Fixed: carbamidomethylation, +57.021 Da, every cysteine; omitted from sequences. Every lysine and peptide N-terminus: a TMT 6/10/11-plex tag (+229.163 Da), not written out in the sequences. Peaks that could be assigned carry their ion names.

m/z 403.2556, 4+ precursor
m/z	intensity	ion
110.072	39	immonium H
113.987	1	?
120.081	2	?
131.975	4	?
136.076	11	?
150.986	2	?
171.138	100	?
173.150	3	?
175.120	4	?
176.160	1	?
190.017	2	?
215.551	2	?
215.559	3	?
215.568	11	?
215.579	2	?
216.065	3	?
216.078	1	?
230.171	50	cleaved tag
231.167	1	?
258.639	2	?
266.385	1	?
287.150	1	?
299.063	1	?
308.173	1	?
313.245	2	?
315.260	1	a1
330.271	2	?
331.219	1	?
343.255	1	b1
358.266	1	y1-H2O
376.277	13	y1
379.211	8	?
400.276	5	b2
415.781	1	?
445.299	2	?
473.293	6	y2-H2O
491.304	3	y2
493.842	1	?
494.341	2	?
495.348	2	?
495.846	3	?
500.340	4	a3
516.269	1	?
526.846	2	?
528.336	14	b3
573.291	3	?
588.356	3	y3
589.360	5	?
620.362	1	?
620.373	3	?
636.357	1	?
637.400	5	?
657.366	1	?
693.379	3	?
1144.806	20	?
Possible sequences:
- IGQHKPDK (99%)
Modified residues: only the fixed ones
Formula: C64[13C]12H127N16[15N]3O18
Calculated mass: 1608.9920 Da
Error: +0.8 ppm
Cleavages seen: 6 of 7
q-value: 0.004
From protein: Acyl-CoA synthetase short-chain family member 3, mitochondrial (ACSS3, Q9H6R3)
Position in protein: 244-251
Species: Homo sapiens
Observed mass: 1608.993 Da
Stretches of unproven order: H4-K5

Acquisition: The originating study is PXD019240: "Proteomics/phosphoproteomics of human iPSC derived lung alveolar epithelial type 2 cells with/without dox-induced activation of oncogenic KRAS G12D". Biological source: Homo sapiens. Sample details: strain: iPSC line with NKX2-1 GFP and SFTPC tdTomato reporters; material: iPSC-derived alveolar epithelial type 2 cells; genotype: doxycycline-inducible KRAS G12D in AAVS1; extract: whole proteome; tmt mix: doxycycline vs vehicle. Cleavage enzyme: trypsin. The instrument was Q Exactive HF-X. Where isotope peaks gave a fragment's charge, it was converted to its singly charged m/z.